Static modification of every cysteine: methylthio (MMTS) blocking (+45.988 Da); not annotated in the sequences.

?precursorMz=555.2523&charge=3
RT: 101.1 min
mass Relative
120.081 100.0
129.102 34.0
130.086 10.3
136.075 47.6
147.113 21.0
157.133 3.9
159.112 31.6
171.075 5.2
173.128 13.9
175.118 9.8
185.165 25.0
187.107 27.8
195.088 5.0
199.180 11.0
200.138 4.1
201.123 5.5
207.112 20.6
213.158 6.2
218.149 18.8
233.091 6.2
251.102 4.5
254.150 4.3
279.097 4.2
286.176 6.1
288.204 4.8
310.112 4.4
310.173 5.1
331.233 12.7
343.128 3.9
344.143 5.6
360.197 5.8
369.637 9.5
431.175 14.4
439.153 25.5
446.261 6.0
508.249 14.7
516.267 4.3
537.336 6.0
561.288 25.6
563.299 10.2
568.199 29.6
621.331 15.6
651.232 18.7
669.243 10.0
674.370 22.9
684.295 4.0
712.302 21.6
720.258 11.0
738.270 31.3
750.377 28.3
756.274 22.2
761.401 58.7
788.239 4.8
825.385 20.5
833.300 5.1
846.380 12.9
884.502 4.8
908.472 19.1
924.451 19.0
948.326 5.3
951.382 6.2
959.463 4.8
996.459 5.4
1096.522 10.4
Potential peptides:
* HGDEETSFSLDDIAK (99%)
Modified residues: none
Elemental formula: C70H106N18O29
Calculated mass: 1662.7373 Da
Source protein: tRNA (34-2'-O)-methyltransferase regulator RTT10 (RTT10, Q08924)
Observed mass: 1662.735 Da
Order not fixed by the main ion series: H1-G2
Peak identities:
147.113 y1 +K
218.149 y2 +A
331.233 y3 +I
446.261 y4 +D
561.288 y5 +D
674.370 y6 +L
761.401 y7 +S
908.472 y8 +F
195.088 b2 +HG
310.112 b3 +D
439.153 b4 +E
568.199 b5 +E
669.243 b6 +T
756.274 b7 +S
129.102 y1-H2O
130.086 y1-NH3
200.138 y2-H2O
201.123 y2-NH3
651.232 b6-H2O
738.270 b7-H2O
369.637 b7-H2O++
344.143 internal LDD
431.175 internal SLDD
120.081 imm F

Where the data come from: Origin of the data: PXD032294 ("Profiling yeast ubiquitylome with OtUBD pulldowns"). The sample material stems from Saccharomyces cerevisiae. Sample conditions: material: whole cell lysate, affinity pulldown eluate; medium: YPD; time: mid-exponential phase. The enzyme used for digestion was trypsin. Measured on Q Exactive.